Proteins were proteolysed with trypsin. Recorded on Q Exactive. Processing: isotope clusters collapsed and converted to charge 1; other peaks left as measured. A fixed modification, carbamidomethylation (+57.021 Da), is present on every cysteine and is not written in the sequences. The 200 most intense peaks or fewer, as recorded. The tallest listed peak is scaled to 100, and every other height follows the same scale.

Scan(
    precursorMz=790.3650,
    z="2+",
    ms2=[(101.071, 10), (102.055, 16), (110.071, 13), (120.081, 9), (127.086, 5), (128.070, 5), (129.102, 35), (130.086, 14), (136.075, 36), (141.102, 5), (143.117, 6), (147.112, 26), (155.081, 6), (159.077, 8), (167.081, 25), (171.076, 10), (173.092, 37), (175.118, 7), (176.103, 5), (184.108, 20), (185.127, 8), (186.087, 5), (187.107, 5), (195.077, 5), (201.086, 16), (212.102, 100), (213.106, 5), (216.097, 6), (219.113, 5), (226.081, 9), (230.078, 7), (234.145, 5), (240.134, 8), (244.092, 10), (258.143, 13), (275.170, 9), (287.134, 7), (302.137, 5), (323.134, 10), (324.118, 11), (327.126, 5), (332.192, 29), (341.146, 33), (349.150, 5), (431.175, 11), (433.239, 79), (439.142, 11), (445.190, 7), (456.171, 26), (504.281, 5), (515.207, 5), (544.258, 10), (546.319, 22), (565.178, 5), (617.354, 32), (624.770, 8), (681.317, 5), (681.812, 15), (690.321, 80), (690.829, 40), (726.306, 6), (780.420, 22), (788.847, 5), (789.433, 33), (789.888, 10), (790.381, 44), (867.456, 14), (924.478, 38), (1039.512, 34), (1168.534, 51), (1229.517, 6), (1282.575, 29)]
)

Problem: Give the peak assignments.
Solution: 101.071 imm(Q) | 102.055 imm(E) | 129.102 y1-H2O | 130.086 y1-NH3 | 136.075 imm(Y) | 147.112 y1 | 159.077 int(TG) | 173.092 a2 | 184.108 int(PN-CO) | 185.127 int(AI) | 186.087 int(GQ) | 201.086 b2 | 212.102 int(PN) | 213.106 int(PN) M+1 | 216.097 int(NE-CO) | 226.081 int(NE-H2O) | 244.092 int(NE) | 258.143 y2-NH3 | 275.170 y2 | 287.134 int(TGQ) | 323.134 int(EPN-H2O) | 332.192 y3 | 341.146 int(EPN) | 433.239 y4 | 456.171 int(PNED) | 546.319 y5 | 617.354 y6 | 681.317 y13-H2O^2 | 681.812 y13-NH3^2 | 690.321 y13^2 | 690.829 y13^2 M+1 | 780.420 y7 | 867.456 y8 | 924.478 y9 | 1039.512 y10 | 1168.534 y11 | 1282.575 y12

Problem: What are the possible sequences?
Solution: AEPNEDGSYAITGQK [very high, 99%]

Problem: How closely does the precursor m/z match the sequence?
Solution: -0.5 ppm, based on a calculated m/z of 790.3654.

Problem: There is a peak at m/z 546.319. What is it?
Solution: m/z: 546.319 | Ion: y5 | Description: the last 5 residues (ITGQK), charge 1+

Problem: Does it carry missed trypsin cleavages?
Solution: Zero missed sites.